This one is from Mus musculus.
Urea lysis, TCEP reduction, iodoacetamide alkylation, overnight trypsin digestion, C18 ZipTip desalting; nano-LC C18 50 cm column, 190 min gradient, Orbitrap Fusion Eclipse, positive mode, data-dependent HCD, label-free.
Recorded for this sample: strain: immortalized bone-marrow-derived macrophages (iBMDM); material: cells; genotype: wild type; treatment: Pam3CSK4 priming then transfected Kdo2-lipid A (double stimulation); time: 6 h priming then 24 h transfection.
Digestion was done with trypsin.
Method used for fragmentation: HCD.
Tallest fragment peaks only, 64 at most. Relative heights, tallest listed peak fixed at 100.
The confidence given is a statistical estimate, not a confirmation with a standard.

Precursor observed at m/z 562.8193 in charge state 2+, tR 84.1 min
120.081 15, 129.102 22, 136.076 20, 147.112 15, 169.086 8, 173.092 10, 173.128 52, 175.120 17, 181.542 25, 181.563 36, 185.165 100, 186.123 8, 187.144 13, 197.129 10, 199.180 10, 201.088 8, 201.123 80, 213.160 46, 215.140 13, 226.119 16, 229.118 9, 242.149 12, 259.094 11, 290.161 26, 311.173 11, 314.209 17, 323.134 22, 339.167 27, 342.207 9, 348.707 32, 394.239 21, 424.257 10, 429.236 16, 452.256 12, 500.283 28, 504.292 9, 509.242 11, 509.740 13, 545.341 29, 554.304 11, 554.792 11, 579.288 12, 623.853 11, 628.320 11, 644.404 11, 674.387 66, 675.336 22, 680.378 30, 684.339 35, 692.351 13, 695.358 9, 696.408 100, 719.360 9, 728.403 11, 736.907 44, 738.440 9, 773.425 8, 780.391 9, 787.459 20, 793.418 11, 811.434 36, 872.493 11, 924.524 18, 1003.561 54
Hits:
  SLLDPVPEVR (0.99)
Mods: none | Chemical formula: C50H85N13O16 | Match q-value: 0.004 | From protein: Stalled ribosome sensor GCN1 (Gcn1, E9PVA8) | Taxon: Mus musculus | Neutral mass: 1123.624 Da | Termini: one end was not made by the enzyme | Order not fixed by the main ion series: S1-L2, P5-V6, P7-V9
Peak assignments:
a2 173.128
y1 175.120
b2 201.123
b3 314.209
int(LLD) 342.207
y6++ 348.707
b4 429.236
y4 500.283
p-NH3++ 554.304
y6 696.408
y7-H2O 793.418
y7 811.434
y8 924.524